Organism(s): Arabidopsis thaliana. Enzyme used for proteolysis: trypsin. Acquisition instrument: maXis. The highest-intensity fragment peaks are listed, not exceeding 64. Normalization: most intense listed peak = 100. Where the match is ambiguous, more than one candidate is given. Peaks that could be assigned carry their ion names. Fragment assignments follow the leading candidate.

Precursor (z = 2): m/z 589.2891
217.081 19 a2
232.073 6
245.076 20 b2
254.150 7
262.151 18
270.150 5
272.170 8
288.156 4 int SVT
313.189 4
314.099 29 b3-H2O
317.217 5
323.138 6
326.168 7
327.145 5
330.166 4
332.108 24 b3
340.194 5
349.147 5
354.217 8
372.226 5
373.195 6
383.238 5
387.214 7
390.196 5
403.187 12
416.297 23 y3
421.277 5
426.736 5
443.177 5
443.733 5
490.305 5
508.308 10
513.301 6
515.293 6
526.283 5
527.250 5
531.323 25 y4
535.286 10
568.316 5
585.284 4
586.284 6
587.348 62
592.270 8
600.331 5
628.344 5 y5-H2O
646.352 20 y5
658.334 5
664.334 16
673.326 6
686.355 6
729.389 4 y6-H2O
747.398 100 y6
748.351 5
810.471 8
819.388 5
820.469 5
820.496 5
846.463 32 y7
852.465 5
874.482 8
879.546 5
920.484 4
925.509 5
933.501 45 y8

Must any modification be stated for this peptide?
No.

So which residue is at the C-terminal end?
Arginine, i.e. R.

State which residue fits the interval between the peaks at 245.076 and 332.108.
The step is 87.032; serine (S) has residue mass 87.032 and matches it.

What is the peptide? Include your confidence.
DESVTDDKLR - very strong

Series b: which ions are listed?
b2 and b3.

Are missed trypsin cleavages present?
1 skipped, after K8.

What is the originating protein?
Polyadenylate-binding protein 8 (PAB8, Q9FXA2), residues 335 to 344; it is shared, with other genes numbering 3.

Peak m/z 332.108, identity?
The ion at m/z 332.108 is b3, corresponding to the first 3 residues (DES), charge 1+.